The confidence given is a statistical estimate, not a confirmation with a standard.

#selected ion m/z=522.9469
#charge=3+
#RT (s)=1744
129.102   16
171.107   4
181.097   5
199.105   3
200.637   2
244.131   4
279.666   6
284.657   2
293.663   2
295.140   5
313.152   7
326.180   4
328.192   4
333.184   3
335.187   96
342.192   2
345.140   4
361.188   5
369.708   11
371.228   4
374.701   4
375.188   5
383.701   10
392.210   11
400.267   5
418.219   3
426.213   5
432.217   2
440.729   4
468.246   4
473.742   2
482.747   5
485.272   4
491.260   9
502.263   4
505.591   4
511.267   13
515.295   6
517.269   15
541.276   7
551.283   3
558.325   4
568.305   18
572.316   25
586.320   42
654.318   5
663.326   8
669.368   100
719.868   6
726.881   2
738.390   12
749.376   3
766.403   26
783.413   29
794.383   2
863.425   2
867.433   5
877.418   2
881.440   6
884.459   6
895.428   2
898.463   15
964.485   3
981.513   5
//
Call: KIENTPTNPGDRPK
Confidence in the match: secure
Other candidates: none found
Monoisotopic mass: 1565.8162 Da | Error: +1.7 ppm | Intensity explained: 80% | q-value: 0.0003 | Protein match: Peptidyl-prolyl cis-trans isomerase (HPBE_LOCUS18682, A0A183G9Q2) | Protein positions: 185-198 | Measured neutral mass: 1565.819 Da
Marked peaks: 129.102 -> y1-H2O | 200.637 -> y3^2+ | 284.657 -> b5-H2O^2+ | 293.663 -> b5^2+ | 295.140 -> int. NTP-H2O | 313.152 -> int. NTP | 326.180 -> y6-H2O^2+ | 333.184 -> b6-H2O^2+ | 335.187 -> y6^2+ | 342.192 -> b6^2+ | 345.140 -> int. ENT | 371.228 -> b3 | 392.210 -> y7^2+ | 400.267 -> y3 | 426.213 -> int. PGDR | 440.729 -> b8-H2O^2+ | 468.246 -> b4-NH3 | 482.747 -> y9-NH3^2+ | 485.272 -> b4 | 491.260 -> y9^2+ | 515.295 -> y4 | 517.269 -> parent-NH3^3+ | 558.325 -> a5 | 568.305 -> b5-H2O | 572.316 -> y5 | 586.320 -> b5 | 654.318 -> y12-H2O^2+ | 663.326 -> y12^2+ | 669.368 -> y6 | 719.868 -> y13^2+ | 766.403 -> b7-H2O | 783.413 -> y7 | 867.433 -> y8-NH3 | 881.440 -> b8-NH3 | 884.459 -> y8 | 898.463 -> b8 | 964.485 -> y9-NH3 | 981.513 -> y9

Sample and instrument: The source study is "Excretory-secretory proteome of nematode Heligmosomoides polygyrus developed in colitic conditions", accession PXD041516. The sample was obtained from Heligmosomoides polygyrus bakeri. Experimental condition: material: excretory-secretory products; time: L4 stage (6 days post infection). The sample was digested using trypsin. Data acquired on LTQ Orbitrap Elite.